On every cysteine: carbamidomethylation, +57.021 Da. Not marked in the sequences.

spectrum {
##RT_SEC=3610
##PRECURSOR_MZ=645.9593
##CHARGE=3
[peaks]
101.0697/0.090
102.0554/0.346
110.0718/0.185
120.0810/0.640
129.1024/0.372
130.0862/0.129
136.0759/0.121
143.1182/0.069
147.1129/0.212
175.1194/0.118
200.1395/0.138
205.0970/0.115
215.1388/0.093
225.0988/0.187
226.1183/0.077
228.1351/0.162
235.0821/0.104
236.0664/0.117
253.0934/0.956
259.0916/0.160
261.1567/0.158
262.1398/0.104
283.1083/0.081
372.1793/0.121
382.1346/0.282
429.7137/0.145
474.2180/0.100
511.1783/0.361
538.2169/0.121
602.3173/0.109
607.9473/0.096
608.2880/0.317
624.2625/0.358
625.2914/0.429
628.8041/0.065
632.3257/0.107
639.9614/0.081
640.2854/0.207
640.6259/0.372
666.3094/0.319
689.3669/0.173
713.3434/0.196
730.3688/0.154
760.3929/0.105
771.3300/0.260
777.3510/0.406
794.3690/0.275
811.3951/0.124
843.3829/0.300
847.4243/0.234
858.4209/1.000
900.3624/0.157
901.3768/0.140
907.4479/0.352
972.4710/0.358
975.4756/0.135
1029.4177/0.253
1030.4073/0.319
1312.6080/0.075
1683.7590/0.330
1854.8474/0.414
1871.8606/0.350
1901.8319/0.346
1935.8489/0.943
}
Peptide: DHEEIFEEIQKEM[Oxidation]DK
Match probability: 99%
Modifications: oxidation on M13; Molecular formula: C82H126N20O32S; Explained intensity: 58%; Backbone bonds with an ion: 12 of 14; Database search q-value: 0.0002; Order not fixed by the main ion series: D1-H2, E12-M13
Fragment assignments: 101.0697 imm(Q), 102.0554 imm(E), 110.0718 imm(H), 120.0810 imm(F), 129.1024 y1-H2O, 130.0862 y1-NH3, 147.1129 y1, 225.0988 a2, 235.0821 b2-H2O, 253.0934 b2, 259.0916 int EE, 262.1398 y2, 382.1346 b3, 474.2180 y4-CH4SO, 511.1783 b4, 538.2169 y4, 602.3173 y5-CH4SO, 624.2625 b5, 639.9614 precursor-H2O+++, 640.2854 precursor-NH3+++, 640.6259 precursor-NH3+++ isotope, 666.3094 y5, 713.3434 y11++, 730.3688 y6-CH4SO, 771.3300 b6, 777.3510 y6-NH3, 794.3690 y6, 900.3624 b7, 907.4479 y7, 1029.4177 b8, 1312.6080 y10, 1683.7590 y13, 1935.8489 precursor

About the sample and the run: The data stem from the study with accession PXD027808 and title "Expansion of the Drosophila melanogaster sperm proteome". Species: Drosophila melanogaster. The sample: strain: w1118; material: sperm from seminal vesicles; time: 7 days old; medium: cornmeal medium. Cleavage enzyme: trypsin. Run on Q Exactive.